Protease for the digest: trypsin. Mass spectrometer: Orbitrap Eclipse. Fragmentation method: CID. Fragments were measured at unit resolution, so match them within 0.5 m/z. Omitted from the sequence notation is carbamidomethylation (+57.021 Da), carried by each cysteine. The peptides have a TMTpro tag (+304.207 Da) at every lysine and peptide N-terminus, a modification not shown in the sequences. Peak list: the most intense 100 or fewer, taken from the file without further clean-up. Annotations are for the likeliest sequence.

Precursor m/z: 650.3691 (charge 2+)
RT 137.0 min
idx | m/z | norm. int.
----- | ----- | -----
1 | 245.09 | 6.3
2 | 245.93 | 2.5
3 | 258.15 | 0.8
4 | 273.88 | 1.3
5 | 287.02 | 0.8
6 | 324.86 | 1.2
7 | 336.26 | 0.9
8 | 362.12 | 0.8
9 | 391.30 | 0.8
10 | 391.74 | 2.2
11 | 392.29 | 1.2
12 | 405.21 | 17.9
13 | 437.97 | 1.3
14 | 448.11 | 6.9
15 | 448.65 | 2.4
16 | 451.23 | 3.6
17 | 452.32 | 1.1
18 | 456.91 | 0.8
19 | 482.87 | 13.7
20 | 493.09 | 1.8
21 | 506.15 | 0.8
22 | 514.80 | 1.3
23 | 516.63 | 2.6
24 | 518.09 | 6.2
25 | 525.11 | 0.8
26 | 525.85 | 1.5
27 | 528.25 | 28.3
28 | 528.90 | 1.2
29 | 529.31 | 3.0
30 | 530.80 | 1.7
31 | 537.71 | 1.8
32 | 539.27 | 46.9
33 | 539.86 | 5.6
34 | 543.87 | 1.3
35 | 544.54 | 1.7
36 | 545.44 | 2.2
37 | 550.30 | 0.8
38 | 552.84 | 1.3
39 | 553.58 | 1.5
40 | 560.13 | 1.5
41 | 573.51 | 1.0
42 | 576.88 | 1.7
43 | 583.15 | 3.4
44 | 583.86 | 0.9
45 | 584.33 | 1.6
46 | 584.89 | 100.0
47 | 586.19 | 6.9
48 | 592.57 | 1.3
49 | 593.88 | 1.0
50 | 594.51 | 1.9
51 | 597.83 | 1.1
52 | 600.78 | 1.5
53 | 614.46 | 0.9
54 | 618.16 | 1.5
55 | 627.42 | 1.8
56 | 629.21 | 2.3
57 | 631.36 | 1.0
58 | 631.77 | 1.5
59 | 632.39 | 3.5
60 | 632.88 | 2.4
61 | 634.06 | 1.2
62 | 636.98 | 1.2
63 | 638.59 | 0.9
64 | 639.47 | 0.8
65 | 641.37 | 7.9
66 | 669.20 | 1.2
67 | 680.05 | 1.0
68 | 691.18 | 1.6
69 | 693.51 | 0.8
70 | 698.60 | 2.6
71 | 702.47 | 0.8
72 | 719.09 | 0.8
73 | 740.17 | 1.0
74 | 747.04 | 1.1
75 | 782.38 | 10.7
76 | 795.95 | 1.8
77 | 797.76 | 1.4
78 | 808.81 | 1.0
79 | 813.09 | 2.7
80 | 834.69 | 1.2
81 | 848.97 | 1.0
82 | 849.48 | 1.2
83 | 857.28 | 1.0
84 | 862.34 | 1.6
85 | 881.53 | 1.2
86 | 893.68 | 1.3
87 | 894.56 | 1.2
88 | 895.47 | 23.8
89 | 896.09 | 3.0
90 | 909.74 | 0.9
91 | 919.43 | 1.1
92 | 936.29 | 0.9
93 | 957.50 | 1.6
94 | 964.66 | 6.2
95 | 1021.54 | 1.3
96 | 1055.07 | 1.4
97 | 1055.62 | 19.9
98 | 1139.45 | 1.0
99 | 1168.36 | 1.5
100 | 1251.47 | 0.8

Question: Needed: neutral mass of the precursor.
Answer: Evaluating 2 × (m/z − 1.00728) gives 1298.724 Da.

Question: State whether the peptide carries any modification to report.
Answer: No, nothing to report.

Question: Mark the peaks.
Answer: y2+ = 245.09; y3+ = 405.21; b4+ = 782.38; b5+ = 895.47; b6+ = 1055.62

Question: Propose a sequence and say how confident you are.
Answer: NSYLLCLL
Confidence: very strong

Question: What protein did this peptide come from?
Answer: Retinol dehydrogenase 12 (Rdh12, Q8BYK4), residues 240 to 247.

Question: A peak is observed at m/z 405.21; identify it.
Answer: The ion at m/z 405.21 is y3+, corresponding to the last 3 residues (CLL), charge 1+.

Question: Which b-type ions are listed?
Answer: b4, b5 and b6.